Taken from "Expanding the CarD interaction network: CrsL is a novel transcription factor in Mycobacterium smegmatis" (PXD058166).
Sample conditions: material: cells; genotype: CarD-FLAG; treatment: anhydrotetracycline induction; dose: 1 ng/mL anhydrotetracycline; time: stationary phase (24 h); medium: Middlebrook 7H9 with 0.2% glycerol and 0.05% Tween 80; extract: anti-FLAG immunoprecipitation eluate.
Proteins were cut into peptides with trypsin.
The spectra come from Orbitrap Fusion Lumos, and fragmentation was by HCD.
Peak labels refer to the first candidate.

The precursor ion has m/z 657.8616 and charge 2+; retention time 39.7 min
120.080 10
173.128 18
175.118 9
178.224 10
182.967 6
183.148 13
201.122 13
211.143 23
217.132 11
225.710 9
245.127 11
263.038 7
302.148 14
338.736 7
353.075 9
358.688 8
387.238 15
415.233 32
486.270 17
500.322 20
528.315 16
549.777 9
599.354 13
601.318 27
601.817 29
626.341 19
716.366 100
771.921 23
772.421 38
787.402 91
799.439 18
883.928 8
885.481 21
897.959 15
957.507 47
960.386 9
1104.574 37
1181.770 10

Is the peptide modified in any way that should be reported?
None.

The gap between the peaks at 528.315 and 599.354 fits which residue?
The gap amounts to 71.039; the matching residue is alanine (A) at residue mass 71.037.

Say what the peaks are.
| m/z | ion |
|---|---|
| 175.118 | y1 +R |
| 716.366 | y7 |
| 358.688 | y7^2+ |
| 787.402 | y8 +A |
| 957.507 | y10 +GI |
| 1104.574 | y11 +F |
| 601.318 | y12^2+ +P |
| 211.143 | b2 +LP |
| 415.233 | b4 +FG |
| 528.315 | b5 +I |
| 599.354 | b6 +A |
| 183.148 | a2 |
| 387.238 | a4 |
| 500.322 | a5 |
| 217.132 | internal PF-CO |
| 245.127 | internal PF |
| 302.148 | internal PFG |
| 486.270 | internal PFGIA |
| 120.080 | Imm-F |
| 601.817 | y12^2+ iso1 |

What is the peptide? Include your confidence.
LPFGIAPTSQGAR, 99%

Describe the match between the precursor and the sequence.
m/z (calc) = 657.8619; error = -0.4 ppm.

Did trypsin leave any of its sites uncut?
Zero.

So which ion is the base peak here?
m/z 716.366 is due to y7, that is, the last 7 residues (PTSQGAR), charge 1+.